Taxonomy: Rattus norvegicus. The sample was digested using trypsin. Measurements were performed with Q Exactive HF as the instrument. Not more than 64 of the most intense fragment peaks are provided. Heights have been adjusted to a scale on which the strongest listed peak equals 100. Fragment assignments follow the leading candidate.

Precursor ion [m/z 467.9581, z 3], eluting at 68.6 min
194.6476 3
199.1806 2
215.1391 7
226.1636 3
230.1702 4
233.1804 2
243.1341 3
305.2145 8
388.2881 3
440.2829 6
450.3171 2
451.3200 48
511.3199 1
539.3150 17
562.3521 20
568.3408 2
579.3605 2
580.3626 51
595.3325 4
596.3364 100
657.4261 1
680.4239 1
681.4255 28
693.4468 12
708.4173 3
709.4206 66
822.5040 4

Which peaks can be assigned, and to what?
[(215.1391, "internal-LE-CO"), (226.1636, "y1(2+)"), (243.1341, "internal-LE"), (305.2145, "intact tag"), (440.2829, "a1"), (451.3200, "y1"), (511.3199, "a2"), (539.3150, "b2"), (562.3521, "y2-H2O"), (568.3408, "a3"), (580.3626, "y2"), (596.3364, "b3"), (681.4255, "a4"), (693.4468, "y3"), (709.4206, "b4"), (822.5040, "b5")]

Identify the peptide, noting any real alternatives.
[TMTpro]-YAGLLEK[TMTpro] (99%)

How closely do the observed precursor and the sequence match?
Calc. m/z 467.9581, error 0.0 ppm.

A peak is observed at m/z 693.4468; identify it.
The ion y3 accounts for m/z 693.4468: the last 3 residues (LEK), charge 1+.

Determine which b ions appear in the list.
b2, b3, b4 and b5.